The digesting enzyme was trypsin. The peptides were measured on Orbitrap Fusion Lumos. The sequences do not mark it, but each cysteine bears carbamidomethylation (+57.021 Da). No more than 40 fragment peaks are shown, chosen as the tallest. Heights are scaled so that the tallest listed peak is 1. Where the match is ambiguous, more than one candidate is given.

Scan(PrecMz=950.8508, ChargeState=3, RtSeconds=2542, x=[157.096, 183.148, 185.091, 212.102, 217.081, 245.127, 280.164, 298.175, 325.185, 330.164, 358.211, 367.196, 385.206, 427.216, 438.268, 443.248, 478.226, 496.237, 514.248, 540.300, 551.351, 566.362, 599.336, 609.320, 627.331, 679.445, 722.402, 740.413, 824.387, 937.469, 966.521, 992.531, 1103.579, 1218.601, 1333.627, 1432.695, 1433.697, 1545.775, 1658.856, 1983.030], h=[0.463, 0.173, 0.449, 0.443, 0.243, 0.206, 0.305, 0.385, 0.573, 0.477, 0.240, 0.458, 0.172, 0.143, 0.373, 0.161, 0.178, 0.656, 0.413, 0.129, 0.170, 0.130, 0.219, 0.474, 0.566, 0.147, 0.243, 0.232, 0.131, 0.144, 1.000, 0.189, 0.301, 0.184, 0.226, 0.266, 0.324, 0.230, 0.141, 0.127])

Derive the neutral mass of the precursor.
In daltons, 2849.531, from (m/z − 1.00728) × 3.

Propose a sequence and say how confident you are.
SPISELIKPNILIVDDHPFIIEGYK
Match confidence: 99%

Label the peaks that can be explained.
{"157.096": "a2", "185.091": "b2", "212.102": "int. PN", "217.081": "int. SE", "245.127": "int. PF", "280.164": "b3-H2O", "298.175": "b3", "325.185": "int. PNI", "330.164": "int. ISE", "358.211": "int. PFI", "367.196": "y3", "385.206": "b4", "427.216": "int. PISE", "438.268": "int. PNIL", "443.248": "int. ISEL", "478.226": "y4-H2O", "496.237": "y4", "514.248": "b5", "540.300": "b10²⁺", "551.351": "int. PNILI", "599.336": "a6", "609.320": "y5", "627.331": "b6", "722.402": "y6", "740.413": "b7", "966.521": "y8", "1103.579": "y9", "1218.601": "y10", "1333.627": "y11", "1432.695": "y12", "1433.697": "y12 iso1", "1545.775": "y13", "1658.856": "y14", "1983.030": "y17"}

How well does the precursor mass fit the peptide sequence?
Calc. m/z 950.8599, error -9.6 ppm.

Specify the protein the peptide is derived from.
Response regulator receiver protein (Fjoh_0792, A5FLT8), residues 7 to 31.

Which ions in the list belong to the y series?
y3, y4, y5, y6, y8, y9, y10, y11, y12, y13, y14 and y17.